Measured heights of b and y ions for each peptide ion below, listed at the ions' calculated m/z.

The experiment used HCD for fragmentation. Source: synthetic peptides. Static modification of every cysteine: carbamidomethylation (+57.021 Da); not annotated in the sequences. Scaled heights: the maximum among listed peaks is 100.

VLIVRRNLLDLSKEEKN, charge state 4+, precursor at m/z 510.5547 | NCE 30
133.061 : 15 [y1] | 213.160 : 4 [b2] | 261.156 : 5 [y2] | 324.172 : 8 [y5^2] | 367.688 : 6 [y6^2] | 369.261 : 1 [b6^2] | 390.198 : 5 [y3] | 398.256 : 3 [b10^3] | 424.230 : 29 [y7^2] | 426.282 : 1 [b7^2] |
482.824 : 1 [b8^2] | 519.241 : 15 [y4] | 539.366 : 2 [b9^2] | 550.674 : 6 [b14^3] | 593.688 : 3 [b15^3] | 596.880 : 100 [b10^2] | 609.686 : 4 [y15^3] | 636.386 : 20 [b16^3] | 647.336 : 7 [y5] | 651.849 : 1 [y11^2] |
653.422 : 16 [b11^2] | 696.938 : 22 [b12^2] | 734.368 : 4 [y6] | 760.985 : 5 [b13^2] | 825.507 : 1 [b14^2] | 890.028 : 3 [b15^2]

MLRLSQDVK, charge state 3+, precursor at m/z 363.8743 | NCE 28
147.113 : 56 [y1] | 201.120 : 2 [b3^2] | 245.132 : 3 [b2] | 246.181 : 100 [y2] | 301.178 : 1 [b5^2] | 361.208 : 5 [y3] | 401.233 : 7 [b3] | 422.721 : 2 [b7^2] | 423.246 : 20 [y7^2] | 479.788 : 99 [y8^2] |
489.267 : 3 [y4] | 514.317 : 3 [b4] | 576.299 : 5 [y5] | 689.383 : 4 [y6] | 729.408 : 2 [b6] | 844.435 : 4 [b7]

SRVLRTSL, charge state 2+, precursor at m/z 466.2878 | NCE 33
132.102 : 31 [y1] | 219.134 : 27 [y2] | 244.140 : 20 [b2] | 306.701 : 30 [b5^2] | 320.182 : 4 [y3] | 357.224 : 13 [b6^2] | 400.741 : 36 [b7^2] | 422.772 : 8 [y7^2] | 456.293 : 27 [b4] | 476.283 : 21 [y4] |
589.367 : 53 [y5] | 688.435 : 100 [y6]

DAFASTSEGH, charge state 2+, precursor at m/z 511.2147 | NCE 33
156.077 : 58 [y1] | 187.071 : 47 [b2] | 213.098 : 60 [y2] | 309.130 : 1 [y6^2] | 334.140 : 56 [b3] | 342.141 : 20 [y3] | 405.177 : 9 [b4] | 418.183 : 5 [y8^2] | 429.173 : 33 [y4] | 492.209 : 1 [b5] |
530.221 : 31 [y5] | 617.253 : 100 [y6] | 688.290 : 77 [y7] | 835.358 : 18 [y8]

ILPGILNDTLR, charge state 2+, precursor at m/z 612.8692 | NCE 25
227.175 : 4 [b2] | 381.250 : 1 [b4] | 499.785 : 100 [y9^2] | 556.327 : 2 [y10^2] | 618.321 : 3 [y5] | 731.405 : 4 [y6] | 901.510 : 2 [y8] | 998.563 : 10 [y9]

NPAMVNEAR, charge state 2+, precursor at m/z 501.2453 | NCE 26
175.119 : 5 [y1] | 212.103 : 39 [b2] | 246.156 : 19 [y2] | 283.140 : 29 [b3] | 360.179 : 3 [y6^2] | 375.199 : 7 [y3] | 395.697 : 3 [y7^2] | 414.181 : 9 [b4] | 444.224 : 82 [y8^2] | 489.242 : 66 [y4] |
513.249 : 4 [b5] | 588.310 : 68 [y5] | 719.350 : 100 [y6] | 756.334 : 2 [b7] | 790.388 : 50 [y7] | 887.440 : 6 [y8]

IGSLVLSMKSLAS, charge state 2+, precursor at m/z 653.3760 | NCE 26
106.050 : 12 [y1] | 171.113 : 14 [b2] | 177.087 : 37 [y2] | 258.145 : 38 [b3] | 290.171 : 2 [y3] | 371.229 : 34 [b4] | 377.203 : 3 [y4] | 468.265 : 1 [y9^2] | 470.297 : 71 [b5] | 505.298 : 18 [y5] |
508.794 : 5 [b10^2] | 568.323 : 1 [y11^2] | 583.381 : 22 [b6] | 600.855 : 13 [b12^2] | 636.339 : 26 [y6] | 723.371 : 74 [y7] | 801.454 : 4 [b8] | 836.455 : 100 [y8] | 929.549 : 3 [b9] | 935.523 : 40 [y9] |
1016.581 : 12 [b10] | 1048.607 : 5 [y10] | 1129.665 : 13 [b11] | 1135.639 : 5 [y11] | 1192.661 : 8 [y12] | 1200.702 : 4 [b12]